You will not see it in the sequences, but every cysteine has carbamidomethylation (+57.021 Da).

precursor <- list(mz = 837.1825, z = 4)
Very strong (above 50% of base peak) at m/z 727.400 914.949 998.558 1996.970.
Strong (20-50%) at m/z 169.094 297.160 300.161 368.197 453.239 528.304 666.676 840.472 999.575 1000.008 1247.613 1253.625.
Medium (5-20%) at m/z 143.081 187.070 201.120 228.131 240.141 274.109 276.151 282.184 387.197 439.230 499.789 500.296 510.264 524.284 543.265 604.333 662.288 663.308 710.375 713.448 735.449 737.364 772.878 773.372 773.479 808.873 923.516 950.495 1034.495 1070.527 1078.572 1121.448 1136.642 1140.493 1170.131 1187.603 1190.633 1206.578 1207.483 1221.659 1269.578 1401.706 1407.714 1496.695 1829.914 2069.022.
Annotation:
- 276.151: y2
- 1247.613: y10
- 772.878: y13^2
- 914.949: y17^2
- 1996.970: y19
- 1034.495: y20^2
- 737.364: y22^3
- 1253.625: y26^2
- 228.131: b2
- 727.400: b7
- 840.472: b8
- 1136.642: b12
- 710.375: b7-NH3
- 1190.633: b13-NH3
- 282.184: internal ALP
- 439.230: internal PAAGAA
Top hit: LNISDIALPAAGAAAPAAAAAPAEEEVKEEVEEK [probable, 90%]
Mods: none | Chemical formula: C145H237N37O53 | Monoisotopic mass: 3344.6987 Da | Intensity explained: 33% | Precursor neutral mass: 3344.701 Da

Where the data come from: Conditions of this sample: organism: Schwanniomyces etchellsii; strain: CECT 11406; material: yeast cells. Peptides were produced with trypsin as the protease. MS used: TripleTOF 6600+.